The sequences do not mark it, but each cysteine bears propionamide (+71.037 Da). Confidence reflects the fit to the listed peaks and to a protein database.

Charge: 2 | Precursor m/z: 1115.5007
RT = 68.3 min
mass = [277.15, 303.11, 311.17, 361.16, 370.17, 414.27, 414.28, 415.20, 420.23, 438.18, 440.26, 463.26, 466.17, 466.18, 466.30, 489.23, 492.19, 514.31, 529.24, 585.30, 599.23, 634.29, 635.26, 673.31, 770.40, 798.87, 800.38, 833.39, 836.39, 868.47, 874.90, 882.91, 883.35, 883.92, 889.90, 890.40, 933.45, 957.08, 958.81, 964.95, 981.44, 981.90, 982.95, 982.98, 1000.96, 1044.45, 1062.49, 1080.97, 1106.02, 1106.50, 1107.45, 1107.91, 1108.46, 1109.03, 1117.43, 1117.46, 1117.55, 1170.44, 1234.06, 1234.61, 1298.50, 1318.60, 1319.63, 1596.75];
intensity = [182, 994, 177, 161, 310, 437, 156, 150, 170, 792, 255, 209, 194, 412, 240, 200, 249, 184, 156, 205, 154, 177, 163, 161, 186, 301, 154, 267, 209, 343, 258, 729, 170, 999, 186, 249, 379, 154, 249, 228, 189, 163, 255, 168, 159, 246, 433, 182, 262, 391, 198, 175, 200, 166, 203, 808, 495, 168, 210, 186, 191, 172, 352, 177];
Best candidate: GCAYPAPYLDEYGETDPGLK (0.60)
Ion assignments: 303.11 -> b_3+, 882.91 -> y_16++, 414.27 -> y_4+, 1106.50 -> parent-H2O++, 1319.63 -> y_12-NH3+, 798.87 -> y_14++, 489.23 -> internal-PYLD, 466.17 -> b_4+, 1596.75 -> y_14+, 1318.60 -> y_12-H2O+

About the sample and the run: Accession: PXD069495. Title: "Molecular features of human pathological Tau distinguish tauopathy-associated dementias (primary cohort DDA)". In terms of species, the sample is from Homo sapiens. The digest was prepared with trypsin. MS used: timsTOF Pro.